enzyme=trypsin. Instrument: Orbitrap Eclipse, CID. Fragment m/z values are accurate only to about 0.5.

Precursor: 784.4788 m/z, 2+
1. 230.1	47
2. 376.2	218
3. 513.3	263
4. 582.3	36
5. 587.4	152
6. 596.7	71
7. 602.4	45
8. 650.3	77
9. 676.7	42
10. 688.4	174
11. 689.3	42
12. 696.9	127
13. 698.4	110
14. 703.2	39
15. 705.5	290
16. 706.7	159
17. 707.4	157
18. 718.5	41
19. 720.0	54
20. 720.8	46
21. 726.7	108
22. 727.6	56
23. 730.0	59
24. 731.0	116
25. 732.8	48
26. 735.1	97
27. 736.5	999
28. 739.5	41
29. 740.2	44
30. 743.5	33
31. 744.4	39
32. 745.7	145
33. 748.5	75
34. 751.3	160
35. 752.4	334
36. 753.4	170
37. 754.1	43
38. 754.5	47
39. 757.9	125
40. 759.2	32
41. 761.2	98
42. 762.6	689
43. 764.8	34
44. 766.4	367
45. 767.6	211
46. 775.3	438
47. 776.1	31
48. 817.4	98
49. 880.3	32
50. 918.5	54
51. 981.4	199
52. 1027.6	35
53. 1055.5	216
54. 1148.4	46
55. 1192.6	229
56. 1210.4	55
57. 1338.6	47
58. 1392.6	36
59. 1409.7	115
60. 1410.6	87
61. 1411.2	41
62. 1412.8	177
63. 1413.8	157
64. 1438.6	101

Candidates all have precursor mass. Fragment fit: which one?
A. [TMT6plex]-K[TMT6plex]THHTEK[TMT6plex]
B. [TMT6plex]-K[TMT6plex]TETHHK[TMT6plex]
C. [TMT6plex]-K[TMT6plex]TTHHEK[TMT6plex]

The answer is B, [TMT6plex]-K[TMT6plex]TETHHK[TMT6plex]. The number of matched b and y ions is 8 for A, 13 for B and 7 for C.

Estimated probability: 99%
Ions assigned: 775.3 = prec-H2O 2+, 513.3 = y2, 1192.6 = b6, 376.2 = y1, 1055.5 = b5, 981.4 = y6, 688.4 = b2, 751.3 = y4, 587.4 = b1, 817.4 = b3, 650.3 = y3, 918.5 = b4, 689.3 = b2 13C, 1027.6 = a5, 880.3 = y5